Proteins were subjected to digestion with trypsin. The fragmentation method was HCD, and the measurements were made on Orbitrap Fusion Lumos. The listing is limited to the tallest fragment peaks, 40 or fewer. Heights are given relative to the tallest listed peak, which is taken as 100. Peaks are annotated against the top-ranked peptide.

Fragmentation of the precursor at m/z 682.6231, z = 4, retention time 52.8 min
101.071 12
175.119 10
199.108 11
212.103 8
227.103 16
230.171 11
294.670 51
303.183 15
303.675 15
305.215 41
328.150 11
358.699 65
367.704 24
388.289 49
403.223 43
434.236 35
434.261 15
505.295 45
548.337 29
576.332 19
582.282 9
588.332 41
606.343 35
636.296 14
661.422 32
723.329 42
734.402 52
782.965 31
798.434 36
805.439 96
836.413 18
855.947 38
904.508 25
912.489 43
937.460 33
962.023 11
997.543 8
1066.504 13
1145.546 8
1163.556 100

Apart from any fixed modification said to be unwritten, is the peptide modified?
Yes. Reportable: a TMTpro tag on the N-terminus and a TMTpro tag on K9.

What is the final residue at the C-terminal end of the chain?
Arginine, R.

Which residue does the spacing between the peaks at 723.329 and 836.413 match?
Delta = 113.084; match: leucine or isoleucine (L/I) (residue mass 113.084).

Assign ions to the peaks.
y(1) +R (175.12); y(4) +AST (434.24); y(6) +SD (636.30); y(7) +S (723.33); y(8) +L (836.41); y(9) +T (937.46); y(10) +E (1066.50); y(11) +P (1163.56); y(11)^2 (582.28); y(12)^2 +K[TMTpro] (798.43); y(13)^2 +D (855.95); y(14)^2 +L (912.49); y(15)^2 +V (962.02); y(16)^2 +A (997.54); b(1) +[TMTpro]-E (434.26); b(2) +A (505.30); b(3) +T (606.34); b(4) +Q (734.40); b(5) +A (805.44); b(6) +V (904.51); b(9)^2 +LDK[TMTpro] (782.97); y(11)-H2O (1145.55); b(3)-H2O (588.33); internal PE-CO (199.11); internal PE (227.10); internal PET (328.15); internal DK[TMTpro] (548.34); internal LDK[TMTpro] (661.42); imm(Q) (101.07); cleaved tag (305.22)

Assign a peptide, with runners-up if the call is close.
[TMTpro]-EATQAVLDK[TMTpro]PETLSSDASTR
How sure: very strong

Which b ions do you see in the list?
b1, b2, b3, b4, b5, b6 and b9.

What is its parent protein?
Very long-chain specific acyl-CoA dehydrogenase, mitochondrial (Acadvl, P50544), residues 44 to 63.

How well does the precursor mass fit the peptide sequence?
Compared with the calculated m/z (682.6219), the error amounts to +1.8 ppm.